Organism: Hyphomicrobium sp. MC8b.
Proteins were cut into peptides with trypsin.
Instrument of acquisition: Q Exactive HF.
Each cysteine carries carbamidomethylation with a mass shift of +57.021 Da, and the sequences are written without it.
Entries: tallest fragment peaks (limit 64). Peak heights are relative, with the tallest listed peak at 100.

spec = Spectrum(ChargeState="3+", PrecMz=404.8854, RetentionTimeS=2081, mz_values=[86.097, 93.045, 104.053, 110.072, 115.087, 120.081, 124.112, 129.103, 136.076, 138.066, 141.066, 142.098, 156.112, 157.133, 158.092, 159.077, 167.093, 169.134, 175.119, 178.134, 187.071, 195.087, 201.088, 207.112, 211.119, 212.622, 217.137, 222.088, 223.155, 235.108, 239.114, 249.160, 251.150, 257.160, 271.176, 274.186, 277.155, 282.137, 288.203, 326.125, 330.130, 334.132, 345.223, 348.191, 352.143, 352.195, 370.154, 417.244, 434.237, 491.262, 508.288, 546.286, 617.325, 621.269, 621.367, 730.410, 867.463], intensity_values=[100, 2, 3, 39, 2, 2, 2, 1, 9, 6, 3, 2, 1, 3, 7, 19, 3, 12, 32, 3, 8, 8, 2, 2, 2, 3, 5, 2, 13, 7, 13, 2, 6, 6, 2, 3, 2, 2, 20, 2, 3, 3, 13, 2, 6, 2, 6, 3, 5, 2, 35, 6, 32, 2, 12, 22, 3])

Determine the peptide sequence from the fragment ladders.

The uncharged mass of the precursor at m/z 404.8854 (3+) is 1211.634 Da.

y series from the C-terminal end, starting value H2O + H+ (19.018):
y1 175.119: +156.101 = R
y2 288.203: +113.084 = L/I
y3 417.244: +129.041 = E
y4 546.286: +129.042 = E
y5 617.325: +71.039 = A
y6 730.410: +113.085 = L/I
y7 867.463: +137.053 = H
MH+ - last y ion: 345.18 = a gap, not read here

Combined: [345.18 Da]HLAEELR. These steps give only the mass of each gap. I and L are not distinguished.

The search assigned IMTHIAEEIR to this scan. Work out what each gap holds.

345.18 = IMT (calculated 345.172)
The whole peptide comes to 1211.633 Da, against 1211.634 measured.

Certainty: 99%
Identified fragments: 86.097: Imm-L/I; 110.072: Imm-H; 175.119: y1; 617.325: y5; 730.410: y6; 288.203: y2; 223.155: int. HI-CO; 239.114: int. TH; 158.092: y1-NH3; 370.154: int. MTH; 251.150: int. HI; 352.143: int. MTH-H2O; 546.286: y4; 217.137: a2; 434.237: y7(2+); 330.130: int. AEE; 417.244: y3; 867.463: y7; 104.053: Imm-M; 352.195: int. THI; 201.088: int. AE; 271.176: y2-NH3; 211.119: int. TH-CO